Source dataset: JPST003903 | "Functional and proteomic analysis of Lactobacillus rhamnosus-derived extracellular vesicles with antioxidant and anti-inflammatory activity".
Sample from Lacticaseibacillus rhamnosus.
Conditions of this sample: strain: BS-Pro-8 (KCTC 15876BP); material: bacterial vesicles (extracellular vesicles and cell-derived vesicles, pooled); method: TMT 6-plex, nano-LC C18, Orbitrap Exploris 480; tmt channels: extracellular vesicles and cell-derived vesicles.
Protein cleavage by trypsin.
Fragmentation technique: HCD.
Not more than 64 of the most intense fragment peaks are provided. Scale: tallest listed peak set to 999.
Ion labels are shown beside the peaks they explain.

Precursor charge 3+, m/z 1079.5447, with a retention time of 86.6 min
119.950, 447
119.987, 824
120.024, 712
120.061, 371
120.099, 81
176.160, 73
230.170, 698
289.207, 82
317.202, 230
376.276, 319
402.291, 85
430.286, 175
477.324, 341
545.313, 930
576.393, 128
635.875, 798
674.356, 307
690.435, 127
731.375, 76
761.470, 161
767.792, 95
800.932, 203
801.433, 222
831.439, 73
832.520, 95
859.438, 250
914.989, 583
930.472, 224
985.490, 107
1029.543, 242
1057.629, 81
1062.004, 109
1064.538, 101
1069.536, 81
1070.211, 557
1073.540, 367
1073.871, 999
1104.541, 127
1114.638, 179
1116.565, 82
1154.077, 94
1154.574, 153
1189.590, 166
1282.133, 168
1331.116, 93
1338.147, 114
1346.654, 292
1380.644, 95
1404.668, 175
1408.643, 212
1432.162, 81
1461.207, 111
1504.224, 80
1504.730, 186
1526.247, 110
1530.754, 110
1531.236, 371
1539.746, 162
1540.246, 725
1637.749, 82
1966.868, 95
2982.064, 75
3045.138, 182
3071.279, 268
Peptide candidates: none found